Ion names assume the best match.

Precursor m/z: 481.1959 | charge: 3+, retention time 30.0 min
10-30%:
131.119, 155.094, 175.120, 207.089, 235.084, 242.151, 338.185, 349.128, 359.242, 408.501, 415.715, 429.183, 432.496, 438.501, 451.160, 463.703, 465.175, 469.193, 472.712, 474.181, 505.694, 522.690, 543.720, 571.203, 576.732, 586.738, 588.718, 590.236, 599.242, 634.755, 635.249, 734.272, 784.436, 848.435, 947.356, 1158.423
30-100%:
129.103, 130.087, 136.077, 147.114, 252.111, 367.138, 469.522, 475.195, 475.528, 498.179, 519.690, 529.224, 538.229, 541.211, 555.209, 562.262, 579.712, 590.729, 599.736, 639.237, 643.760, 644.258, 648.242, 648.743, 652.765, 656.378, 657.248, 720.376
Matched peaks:
147.114 y1
571.203 y5
734.272 y6
472.712 y8 2+
538.229 y9 2+
652.765 y11 2+
252.111 b2
367.138 b3
498.179 b4
519.690 b8 2+
555.209 b9 2+
590.729 b10 2+
648.242 b11 2+
129.103 y1-H2O
130.087 y1-NH3
463.703 y8-H2O 2+
529.224 y9-H2O 2+
586.738 y10-H2O 2+
643.760 y11-H2O 2+
644.258 y11-NH3 2+
235.084 b2-NH3
349.128 b3-H2O
639.237 b11-H2O 2+
475.195 p-H2O 3+
475.528 p-NH3 3+
136.077 imm(Y)
648.743 b11 2+ iso1
Proposed sequence: HNDMPIYEAADK with a calcium ion in place of two protons (+37.947 Da); the site is not settled [0.90]

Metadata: The digesting enzyme was trypsin. Acquired on Orbitrap Exploris 480 with HCD.